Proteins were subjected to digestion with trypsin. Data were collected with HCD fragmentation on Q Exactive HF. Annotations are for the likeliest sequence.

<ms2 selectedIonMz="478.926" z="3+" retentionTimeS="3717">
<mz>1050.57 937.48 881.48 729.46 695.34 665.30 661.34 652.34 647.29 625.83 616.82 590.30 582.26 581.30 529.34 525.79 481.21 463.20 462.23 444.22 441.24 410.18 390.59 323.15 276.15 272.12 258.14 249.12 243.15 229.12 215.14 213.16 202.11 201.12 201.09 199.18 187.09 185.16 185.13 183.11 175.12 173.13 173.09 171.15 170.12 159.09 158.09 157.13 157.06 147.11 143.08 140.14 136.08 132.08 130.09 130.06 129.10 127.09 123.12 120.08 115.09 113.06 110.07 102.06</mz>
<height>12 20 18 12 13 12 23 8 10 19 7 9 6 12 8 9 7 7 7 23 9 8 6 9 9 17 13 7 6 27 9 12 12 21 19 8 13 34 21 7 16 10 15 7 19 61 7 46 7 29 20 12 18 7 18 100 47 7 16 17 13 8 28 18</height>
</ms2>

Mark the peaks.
[(175.12, "y1"), (937.48, "y7"), (1050.57, "y8"), (525.79, "y8^2"), (661.34, "y11^2"), (229.12, "b2"), (158.09, "y1-NH3"), (652.34, "y11-H2O^2"), (201.12, "a2"), (102.06, "immonium E"), (120.08, "immonium F")]

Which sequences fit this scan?
LDVGLELEMLFR [98%]

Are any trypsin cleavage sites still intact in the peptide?
Count: 0.

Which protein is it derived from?
Sarcalumenin (SRL, Q86TD4), residues 230 to 241.